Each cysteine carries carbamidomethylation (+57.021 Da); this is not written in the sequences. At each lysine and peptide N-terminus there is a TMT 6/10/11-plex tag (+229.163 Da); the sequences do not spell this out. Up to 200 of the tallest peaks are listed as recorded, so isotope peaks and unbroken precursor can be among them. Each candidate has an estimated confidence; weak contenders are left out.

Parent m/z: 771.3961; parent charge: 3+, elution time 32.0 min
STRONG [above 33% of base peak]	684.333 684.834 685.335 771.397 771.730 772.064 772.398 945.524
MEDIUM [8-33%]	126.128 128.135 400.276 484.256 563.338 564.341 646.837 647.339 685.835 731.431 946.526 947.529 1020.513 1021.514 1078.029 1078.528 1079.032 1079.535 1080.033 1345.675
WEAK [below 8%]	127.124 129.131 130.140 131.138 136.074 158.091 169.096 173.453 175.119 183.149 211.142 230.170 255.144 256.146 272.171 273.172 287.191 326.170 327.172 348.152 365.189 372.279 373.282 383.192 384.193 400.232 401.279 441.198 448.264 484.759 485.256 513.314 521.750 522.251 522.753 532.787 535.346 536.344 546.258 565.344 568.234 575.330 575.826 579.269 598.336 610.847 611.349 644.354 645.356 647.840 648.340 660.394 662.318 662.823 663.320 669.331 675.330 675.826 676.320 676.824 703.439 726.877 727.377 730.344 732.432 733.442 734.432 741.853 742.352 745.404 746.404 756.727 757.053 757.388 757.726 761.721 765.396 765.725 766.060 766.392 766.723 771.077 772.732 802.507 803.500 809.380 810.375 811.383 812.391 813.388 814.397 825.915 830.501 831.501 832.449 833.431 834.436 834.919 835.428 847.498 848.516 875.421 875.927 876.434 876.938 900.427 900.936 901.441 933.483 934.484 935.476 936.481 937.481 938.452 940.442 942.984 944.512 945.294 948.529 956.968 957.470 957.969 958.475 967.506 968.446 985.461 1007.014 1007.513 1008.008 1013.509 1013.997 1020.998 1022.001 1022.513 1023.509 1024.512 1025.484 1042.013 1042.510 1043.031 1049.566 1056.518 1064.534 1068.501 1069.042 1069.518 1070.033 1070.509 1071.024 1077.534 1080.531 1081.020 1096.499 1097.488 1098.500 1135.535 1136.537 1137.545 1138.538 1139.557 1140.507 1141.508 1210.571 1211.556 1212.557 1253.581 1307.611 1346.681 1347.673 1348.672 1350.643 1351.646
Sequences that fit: unidentified
Precursor neutral mass: 2311.166 Da

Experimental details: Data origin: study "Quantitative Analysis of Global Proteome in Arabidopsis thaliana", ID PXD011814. Biological source: Arabidopsis thaliana. Experimental condition: material: seedling. Cleaved with trypsin. Peptides were fragmented with HCD and the spectra were recorded on Q Exactive.